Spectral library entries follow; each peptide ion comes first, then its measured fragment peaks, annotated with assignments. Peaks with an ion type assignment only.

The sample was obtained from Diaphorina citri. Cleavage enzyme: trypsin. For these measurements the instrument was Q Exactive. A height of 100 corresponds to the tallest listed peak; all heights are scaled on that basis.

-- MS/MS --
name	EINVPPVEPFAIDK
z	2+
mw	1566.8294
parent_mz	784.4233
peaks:
120.081	8% <F immonium>
129.102	11% <y1-H2O>
130.086	4% <y1-NH3>
147.112	5% <y1>
169.133	5% <internal-VP-CO>
186.124	13% <internal-NV-CO>
197.128	20% <internal-VP>
214.119	5% <internal-NV>
215.139	14% <a2>
225.123	17% <b2-H2O>
227.102	3% <internal-EP>
228.134	4% <internal-IN>
243.135	9% <b2>
245.128	3% <internal-PF>
262.140	3% <y2>
294.182	2% <internal-VPP>
311.172	4% <internal-NVP>
316.166	4% <internal-PFA>
326.170	4% <internal-PVE>
339.166	40% <b3-H2O>
357.176	49% <b3>
423.226	11% <internal-PPVE>
428.251	7% <y4-H2O>
438.235	2% <b4-H2O>
456.246	7% <b4>
556.805	29% <y10++>
667.344	4% <internal-PPVEPF>
690.383	21% <y6>
819.424	5% <y7>
1015.539	13% <y9>
1112.597	100% <y10>
Match confidence: 0.99